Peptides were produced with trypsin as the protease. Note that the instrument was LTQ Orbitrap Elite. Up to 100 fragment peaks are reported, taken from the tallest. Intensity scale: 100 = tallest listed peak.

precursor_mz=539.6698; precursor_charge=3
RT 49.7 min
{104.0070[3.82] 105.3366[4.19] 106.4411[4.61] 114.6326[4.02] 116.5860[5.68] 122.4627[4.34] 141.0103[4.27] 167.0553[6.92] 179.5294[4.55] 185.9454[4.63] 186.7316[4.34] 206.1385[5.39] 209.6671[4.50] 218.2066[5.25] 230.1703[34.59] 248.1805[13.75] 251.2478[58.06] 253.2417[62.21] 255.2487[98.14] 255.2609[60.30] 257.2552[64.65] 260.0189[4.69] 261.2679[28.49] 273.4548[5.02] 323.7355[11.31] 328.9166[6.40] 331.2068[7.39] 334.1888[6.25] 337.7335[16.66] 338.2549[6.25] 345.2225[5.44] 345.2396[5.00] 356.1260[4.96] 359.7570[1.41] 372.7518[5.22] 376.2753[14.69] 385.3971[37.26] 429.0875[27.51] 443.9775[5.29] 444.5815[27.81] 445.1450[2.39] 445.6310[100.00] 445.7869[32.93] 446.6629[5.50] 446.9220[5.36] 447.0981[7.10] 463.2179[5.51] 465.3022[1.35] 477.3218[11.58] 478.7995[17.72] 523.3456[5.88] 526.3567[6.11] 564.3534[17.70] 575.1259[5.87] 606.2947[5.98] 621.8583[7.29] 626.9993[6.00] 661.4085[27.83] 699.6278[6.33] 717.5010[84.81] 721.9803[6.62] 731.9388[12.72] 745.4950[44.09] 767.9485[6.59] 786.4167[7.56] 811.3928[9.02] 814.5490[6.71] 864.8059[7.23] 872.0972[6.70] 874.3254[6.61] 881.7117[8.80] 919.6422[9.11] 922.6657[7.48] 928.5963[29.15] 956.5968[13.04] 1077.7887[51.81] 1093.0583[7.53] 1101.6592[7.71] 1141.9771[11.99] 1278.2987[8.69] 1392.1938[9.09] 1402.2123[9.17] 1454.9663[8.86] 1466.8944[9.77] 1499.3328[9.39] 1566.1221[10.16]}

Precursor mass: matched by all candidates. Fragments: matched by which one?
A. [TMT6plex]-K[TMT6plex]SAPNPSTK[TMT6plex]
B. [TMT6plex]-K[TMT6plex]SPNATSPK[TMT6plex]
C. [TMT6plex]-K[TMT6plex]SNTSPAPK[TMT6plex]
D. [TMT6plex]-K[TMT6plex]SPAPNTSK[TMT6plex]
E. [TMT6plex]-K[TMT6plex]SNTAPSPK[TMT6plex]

Candidate A, [TMT6plex]-K[TMT6plex]SAPNPSTK[TMT6plex]. Counting the matched b and y ions gives 9 for A, 6 for B, 2 for C, 3 for D and 2 for E.

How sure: 99%
Ions assigned:
717.5010	a3
745.4950	b3
230.1703	whole tag
928.5963	a5
661.4085	y4
478.7995	b5^2
564.3534	y3
337.7335	b2^2
376.2753	y1
956.5968	b5
477.3218	y2
331.2068	y4^2